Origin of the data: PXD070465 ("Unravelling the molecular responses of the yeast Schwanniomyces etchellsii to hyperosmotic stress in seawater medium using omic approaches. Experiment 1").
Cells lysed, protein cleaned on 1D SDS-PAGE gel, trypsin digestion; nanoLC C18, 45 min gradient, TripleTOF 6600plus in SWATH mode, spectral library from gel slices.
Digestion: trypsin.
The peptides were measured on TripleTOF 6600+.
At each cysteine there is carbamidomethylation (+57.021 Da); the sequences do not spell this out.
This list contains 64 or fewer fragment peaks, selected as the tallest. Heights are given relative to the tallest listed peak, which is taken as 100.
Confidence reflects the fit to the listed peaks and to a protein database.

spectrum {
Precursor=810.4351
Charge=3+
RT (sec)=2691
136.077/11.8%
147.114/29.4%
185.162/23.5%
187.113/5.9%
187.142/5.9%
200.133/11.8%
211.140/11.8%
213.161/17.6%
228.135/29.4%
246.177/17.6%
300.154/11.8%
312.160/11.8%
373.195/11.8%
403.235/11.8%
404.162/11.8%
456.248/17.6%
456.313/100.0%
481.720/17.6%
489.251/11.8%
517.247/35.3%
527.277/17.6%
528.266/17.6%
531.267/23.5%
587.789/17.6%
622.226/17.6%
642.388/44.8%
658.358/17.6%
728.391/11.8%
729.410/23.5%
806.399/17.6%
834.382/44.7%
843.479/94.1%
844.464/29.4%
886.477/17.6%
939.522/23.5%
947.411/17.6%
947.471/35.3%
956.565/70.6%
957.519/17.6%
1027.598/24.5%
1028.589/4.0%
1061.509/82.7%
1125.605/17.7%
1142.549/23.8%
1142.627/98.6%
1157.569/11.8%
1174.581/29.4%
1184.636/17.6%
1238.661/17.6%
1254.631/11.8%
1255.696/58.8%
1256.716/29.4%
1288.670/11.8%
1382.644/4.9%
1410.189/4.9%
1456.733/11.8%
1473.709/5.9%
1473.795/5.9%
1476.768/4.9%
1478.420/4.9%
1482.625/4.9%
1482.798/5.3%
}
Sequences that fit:
* VLCGSPGYINLLDALNSWPLVK, 0.99
Molecular formula: C112H177N27O31S | Calculated mass: 2428.2825 Da | Share of listed intensity explained: 68% | Cleavages seen: 15 of 21 | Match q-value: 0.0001 | Residues the ladder does not order: V1-L2, G4-S5, P6-Y8, N16-S17, P19-L20
What each peak is: 456.313 (y4), 1142.627 (y10), 843.479 (y7), 1061.509 (b10), 956.565 (y8), 1255.696 (y11), 642.388 (y5), 834.382 (b8), 517.247 (b5), 947.471 (b9), 147.114 (y1), 228.135 (int(IN)), 1174.581 (b11), 1027.598 (y9), 185.162 (a2), 939.522 (y8-NH3), 1125.605 (y10-NH3), 213.161 (b2), 246.177 (y2), 456.248 (int(NLLD)), 658.358 (int(PGYINL)), 1238.661 (y11-NH3), 136.077 (imm. Y), 373.195 (b3), 489.251 (a5), 1157.569 (b11-NH3), 1456.733 (b14-NH3)